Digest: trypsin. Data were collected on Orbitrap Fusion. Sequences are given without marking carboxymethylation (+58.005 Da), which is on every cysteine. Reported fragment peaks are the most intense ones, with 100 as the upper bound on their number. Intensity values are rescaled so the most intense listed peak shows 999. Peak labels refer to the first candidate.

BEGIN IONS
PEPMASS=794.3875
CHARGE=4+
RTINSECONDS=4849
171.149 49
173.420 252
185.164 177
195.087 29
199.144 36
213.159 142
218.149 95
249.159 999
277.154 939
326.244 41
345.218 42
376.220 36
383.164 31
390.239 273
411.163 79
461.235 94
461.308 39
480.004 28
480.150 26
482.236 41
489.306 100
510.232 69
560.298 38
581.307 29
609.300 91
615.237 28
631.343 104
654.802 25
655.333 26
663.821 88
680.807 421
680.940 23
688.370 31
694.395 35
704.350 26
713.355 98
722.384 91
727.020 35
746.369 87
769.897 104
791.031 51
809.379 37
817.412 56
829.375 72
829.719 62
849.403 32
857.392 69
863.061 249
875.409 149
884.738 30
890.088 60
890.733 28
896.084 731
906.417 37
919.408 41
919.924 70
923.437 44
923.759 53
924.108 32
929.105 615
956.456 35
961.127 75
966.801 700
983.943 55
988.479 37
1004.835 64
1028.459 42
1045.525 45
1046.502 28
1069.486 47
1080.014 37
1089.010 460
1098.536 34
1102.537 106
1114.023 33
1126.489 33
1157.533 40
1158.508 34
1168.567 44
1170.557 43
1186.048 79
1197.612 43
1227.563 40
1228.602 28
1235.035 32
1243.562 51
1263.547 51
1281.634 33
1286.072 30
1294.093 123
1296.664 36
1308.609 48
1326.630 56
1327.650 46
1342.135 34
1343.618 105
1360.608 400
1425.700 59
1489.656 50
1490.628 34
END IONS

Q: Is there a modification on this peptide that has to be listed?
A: The answer is no.

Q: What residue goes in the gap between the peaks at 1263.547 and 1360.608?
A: Taking the difference yields 97.061, in agreement with proline (P), residue mass 97.053.

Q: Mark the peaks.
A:
* 249.159 = a2
* 277.154 = b2
* 896.084 = y25 3+
* 966.801 = y27 3+
* 929.105 = y26 3+
* 1089.010 = y20 2+
* 680.807 = y13 2+
* 1360.608 = y13
* 390.239 = b3
* 863.061 = y24 3+
* 185.164 = internal IV-CO
* 875.409 = y8
* 213.159 = internal IV
* 1294.093 = y24 2+
* 1102.537 = y11
* 1343.618 = y25 2+
* 631.343 = y6
* 489.306 = b4
* 218.149 = y2
* 461.235 = y4
* 746.369 = y7
* 1186.048 = y22 2+
* 411.163 = internal TDGH
* 829.375 = y23 3+
* 857.392 = y8-H2O
* 983.943 = y18 2+
* 1243.562 = y23 2+
* 791.031 = y22 3+
* 1263.547 = y12
* 1489.656 = y14
* 171.149 = internal VV-CO
* 1045.525 = y10
* 919.408 = y17 2+
* 326.244 = internal LIV
* 1157.533 = y21 2+
* 560.298 = y5
* 1080.014 = y20-H2O 2+
* 809.379 = y15 2+
* 199.144 = internal VV
* 1235.035 = y23-NH3 2+
* 688.370 = internal PLEGYK
* 195.087 = internal GH

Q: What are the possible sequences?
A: YLIVVTDGHPLEGYKEPCGGLEDAVNEAK
Conf.: 99%

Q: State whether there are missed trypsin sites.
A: 1 skipped, after K15.

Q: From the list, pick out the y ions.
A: y2, y4, y5, y6, y7, y8, y10, y11, y12, y13, y14, y15, y17, y18, y20, y21, y22, y23, y24, y25, y26 and y27.